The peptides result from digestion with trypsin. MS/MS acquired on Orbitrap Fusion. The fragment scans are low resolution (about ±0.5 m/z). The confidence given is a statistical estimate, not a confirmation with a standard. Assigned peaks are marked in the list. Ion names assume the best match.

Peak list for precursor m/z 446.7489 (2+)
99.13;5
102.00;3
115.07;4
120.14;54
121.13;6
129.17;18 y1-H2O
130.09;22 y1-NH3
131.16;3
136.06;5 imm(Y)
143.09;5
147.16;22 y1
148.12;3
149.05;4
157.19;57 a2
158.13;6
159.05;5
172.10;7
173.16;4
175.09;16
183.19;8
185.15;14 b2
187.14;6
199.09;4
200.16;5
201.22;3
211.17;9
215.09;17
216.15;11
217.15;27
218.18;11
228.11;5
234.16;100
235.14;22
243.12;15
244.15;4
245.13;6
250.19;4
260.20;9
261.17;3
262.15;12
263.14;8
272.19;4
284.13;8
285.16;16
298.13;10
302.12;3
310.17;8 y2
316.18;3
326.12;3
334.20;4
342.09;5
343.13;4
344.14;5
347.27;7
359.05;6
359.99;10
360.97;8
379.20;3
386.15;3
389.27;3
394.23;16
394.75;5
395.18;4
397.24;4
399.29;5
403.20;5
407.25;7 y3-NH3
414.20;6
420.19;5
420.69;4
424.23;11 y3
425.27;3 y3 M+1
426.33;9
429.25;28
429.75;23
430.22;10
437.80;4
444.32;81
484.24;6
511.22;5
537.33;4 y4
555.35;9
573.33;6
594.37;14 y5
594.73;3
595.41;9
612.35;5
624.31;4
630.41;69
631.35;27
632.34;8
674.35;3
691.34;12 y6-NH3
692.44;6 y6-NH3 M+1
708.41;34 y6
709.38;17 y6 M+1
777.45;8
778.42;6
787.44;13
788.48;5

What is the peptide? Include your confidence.
ALNGLNYK
Conf.: 0.98
Could also be: -